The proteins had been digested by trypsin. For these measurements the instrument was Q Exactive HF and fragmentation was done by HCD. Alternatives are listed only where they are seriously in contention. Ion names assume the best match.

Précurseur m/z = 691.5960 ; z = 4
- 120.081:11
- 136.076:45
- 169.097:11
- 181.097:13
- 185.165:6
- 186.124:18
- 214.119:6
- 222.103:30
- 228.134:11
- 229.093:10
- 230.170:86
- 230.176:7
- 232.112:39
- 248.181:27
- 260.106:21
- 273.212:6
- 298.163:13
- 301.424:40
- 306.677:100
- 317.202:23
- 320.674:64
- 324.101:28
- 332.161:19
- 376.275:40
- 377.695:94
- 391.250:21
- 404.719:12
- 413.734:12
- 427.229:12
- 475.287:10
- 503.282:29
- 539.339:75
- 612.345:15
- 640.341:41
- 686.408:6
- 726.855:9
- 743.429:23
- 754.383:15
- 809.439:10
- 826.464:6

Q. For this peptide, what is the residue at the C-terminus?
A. K, lysine.

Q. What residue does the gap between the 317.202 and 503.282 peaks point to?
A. The observed gap, 186.080, agrees with the residue mass of tryptophan (W), 186.079.

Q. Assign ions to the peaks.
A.
mz,ion
376.275,y1+ +K[TMT6plex]
539.339,y2+ +Y
686.408,y3+ +F
743.429,y4+ +G
317.202,b1+ +[TMT6plex]-S
503.282,b2+ +W
640.341,b3+ +H
320.674,b3++
754.383,b4+ +N
377.695,b4++
427.229,b5++ +V
826.464,y5-CH4SO+
475.287,a2+
612.345,a3+
186.124,NV-CO internal
214.119,NV internal
228.134,IN internal
229.093,NN internal
232.112,C[Carbamidomethyl]V-CO internal
260.106,C[Carbamidomethyl]V internal
324.101,YC[Carbamidomethyl] internal
120.081,imm F
136.076,imm Y
230.170,cleaved tag

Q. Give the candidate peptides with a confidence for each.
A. [TMT6plex]-SWHNVYC[Carbamidomethyl]VINNQEM[Oxidation]GFYK[TMT6plex], probability 0.90

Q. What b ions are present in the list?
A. b1, b2, b3, b4 and b5.

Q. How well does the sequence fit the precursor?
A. Taking 691.5910 as the calculated m/z, the error equals +7.2 ppm.